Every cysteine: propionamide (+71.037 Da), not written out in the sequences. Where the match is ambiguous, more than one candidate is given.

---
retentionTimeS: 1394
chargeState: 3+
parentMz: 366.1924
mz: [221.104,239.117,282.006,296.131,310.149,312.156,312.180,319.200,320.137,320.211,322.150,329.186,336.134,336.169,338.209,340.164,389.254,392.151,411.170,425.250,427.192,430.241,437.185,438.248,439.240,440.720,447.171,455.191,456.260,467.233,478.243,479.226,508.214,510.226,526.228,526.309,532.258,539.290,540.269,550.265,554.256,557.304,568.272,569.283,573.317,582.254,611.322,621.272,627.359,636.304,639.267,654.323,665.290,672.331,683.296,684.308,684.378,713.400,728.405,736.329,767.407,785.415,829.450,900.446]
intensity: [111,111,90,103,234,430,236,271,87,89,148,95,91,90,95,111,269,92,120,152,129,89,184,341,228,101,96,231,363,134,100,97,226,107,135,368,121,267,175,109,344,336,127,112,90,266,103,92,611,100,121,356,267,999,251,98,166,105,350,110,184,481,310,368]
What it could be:
#1 PVDIDTHTAK, 0.99
Mass error: -0.6 ppm
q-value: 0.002
Cleavage: one end was not made by the enzyme
What each peak is: 310.149 [int. HTA], 312.156 [b3], 319.200 [y3], 322.150 [int. THT-H2O], 340.164 [int. THT], 438.248 [y4-H2O], 455.191 [int. DTHT], 456.260 [y4], 539.290 [y5-H2O], 540.269 [b5], 557.304 [y5], 654.323 [y6-H2O], 672.331 [y6], 767.407 [y7-H2O], 785.415 [y7], 900.446 [y8]

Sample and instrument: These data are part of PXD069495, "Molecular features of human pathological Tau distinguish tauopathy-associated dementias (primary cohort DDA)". Origin (species): Homo sapiens. Sample details: material: cerebral cortex; clinical group: Alzheimer disease; extract: sarkosyl-insoluble fraction. Proteins were cut into peptides with trypsin. The mass spectrometer was timsTOF Pro.